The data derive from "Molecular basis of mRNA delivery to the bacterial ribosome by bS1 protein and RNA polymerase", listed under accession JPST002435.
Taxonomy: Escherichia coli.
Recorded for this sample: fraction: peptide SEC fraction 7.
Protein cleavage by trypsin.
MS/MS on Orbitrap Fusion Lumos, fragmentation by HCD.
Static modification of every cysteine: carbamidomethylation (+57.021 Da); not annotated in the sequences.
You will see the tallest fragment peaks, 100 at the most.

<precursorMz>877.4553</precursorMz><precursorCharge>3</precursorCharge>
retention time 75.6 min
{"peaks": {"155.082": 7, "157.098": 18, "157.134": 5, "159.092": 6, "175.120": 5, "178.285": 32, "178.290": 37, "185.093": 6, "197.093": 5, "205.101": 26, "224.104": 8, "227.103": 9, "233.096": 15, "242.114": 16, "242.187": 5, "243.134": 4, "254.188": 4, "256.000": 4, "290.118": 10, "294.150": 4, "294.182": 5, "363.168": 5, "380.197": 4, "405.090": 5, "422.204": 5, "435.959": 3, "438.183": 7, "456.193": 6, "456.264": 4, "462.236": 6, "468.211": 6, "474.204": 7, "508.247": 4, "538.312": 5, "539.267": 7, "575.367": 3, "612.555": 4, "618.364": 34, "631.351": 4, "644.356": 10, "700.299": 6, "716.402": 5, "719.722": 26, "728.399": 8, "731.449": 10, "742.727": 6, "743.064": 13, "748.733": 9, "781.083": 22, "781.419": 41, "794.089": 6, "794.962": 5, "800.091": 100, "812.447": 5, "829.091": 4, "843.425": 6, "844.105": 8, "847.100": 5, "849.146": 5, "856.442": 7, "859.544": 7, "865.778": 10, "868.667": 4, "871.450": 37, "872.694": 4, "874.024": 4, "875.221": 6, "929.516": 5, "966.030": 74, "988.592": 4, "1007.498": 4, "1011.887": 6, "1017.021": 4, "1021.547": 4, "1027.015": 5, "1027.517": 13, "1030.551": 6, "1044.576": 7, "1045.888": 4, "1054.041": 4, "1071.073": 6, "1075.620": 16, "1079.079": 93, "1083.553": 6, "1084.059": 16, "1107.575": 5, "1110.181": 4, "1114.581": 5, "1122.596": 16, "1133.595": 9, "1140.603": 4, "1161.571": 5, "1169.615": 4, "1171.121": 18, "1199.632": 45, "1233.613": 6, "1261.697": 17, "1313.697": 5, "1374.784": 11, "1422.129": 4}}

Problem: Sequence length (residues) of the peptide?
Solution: 23 residues in total.

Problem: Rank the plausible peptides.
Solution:
  TMGPSPEPNMTILWSEKLPLNFK (99%)

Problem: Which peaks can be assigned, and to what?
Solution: [(155.082, "int. GP"), (157.098, "int. PS-CO"), (159.092, "immonium W"), (185.093, "int. PS"), (205.101, "a2"), (224.104, "int. GPS-H2O"), (227.103, "int. PE"), (233.096, "b2"), (242.114, "int. GPS"), (242.187, "int. KL"), (290.118, "b3"), (294.182, "y2"), (456.193, "b5-H2O"), (474.204, "b5"), (538.312, "y9²⁺"), (618.364, "y5"), (631.351, "y10²⁺"), (700.299, "b7"), (731.449, "y6"), (781.083, "y20³⁺"), (781.419, "y20³⁺ isotope"), (794.962, "y13²⁺"), (800.091, "y21³⁺"), (859.544, "y7"), (871.450, "precursor-H2O³⁺"), (966.030, "y16²⁺"), (988.592, "y8"), (1021.547, "y17-H2O²⁺"), (1030.551, "y17²⁺"), (1075.620, "y9"), (1079.079, "y18²⁺"), (1122.596, "y19²⁺"), (1171.121, "y20²⁺"), (1199.632, "y21²⁺"), (1233.613, "b22-H2O²⁺"), (1261.697, "y10"), (1374.784, "y11")]